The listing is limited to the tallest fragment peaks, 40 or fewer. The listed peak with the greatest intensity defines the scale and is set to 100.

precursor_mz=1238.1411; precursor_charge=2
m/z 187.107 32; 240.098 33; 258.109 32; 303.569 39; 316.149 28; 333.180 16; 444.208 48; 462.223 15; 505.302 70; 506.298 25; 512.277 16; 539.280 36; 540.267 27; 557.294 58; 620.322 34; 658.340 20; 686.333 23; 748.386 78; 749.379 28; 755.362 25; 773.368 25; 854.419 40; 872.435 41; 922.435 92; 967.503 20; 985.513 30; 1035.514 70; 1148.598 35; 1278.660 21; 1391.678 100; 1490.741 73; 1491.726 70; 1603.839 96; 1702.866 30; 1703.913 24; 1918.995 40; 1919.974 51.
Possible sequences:
  SVEQLTDVLVNEILC[+71.0371]GADGTSIK: 99%
Calculated mass: 2474.2574 Da
Protein: N-acetyltaurine hydrolase (PTER, A6QLJ8)
Location: 141-163
Organism: Bos taurus
Observed mass: 2474.268 Da
Order taken from the database: S1-V2, N11-E12, G16-A17, G19-K23
Explained peaks:
y5	505.302
y6 +D	620.322
y8 +GA	748.386
y9 +C[+71.0371]	922.435
y10 +L	1035.514
y11 +I	1148.598
y13 +NE	1391.678
y14 +V	1490.741
y15 +L	1603.839
y18 +TDV	1918.995
b2 +SV	187.107
b3 +E	316.149
b4 +Q	444.208
b5 +L	557.294
b6 +T	658.340
b7 +D	773.368
b8 +V	872.435
b9 +L	985.513
b5-H2O	539.280
b5-NH3	540.267
b7-H2O	755.362
b8-H2O	854.419
b9-H2O	967.503
internal EQ-H2O	240.098
internal EQ	258.109

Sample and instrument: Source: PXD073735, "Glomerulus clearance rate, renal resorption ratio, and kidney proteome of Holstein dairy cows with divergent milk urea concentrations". Sample species: Bos taurus. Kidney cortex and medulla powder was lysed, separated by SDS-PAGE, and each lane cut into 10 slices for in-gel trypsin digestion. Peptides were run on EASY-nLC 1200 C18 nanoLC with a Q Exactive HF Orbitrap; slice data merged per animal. Digested with trypsin. Instrument for these spectra: Q Exactive HF.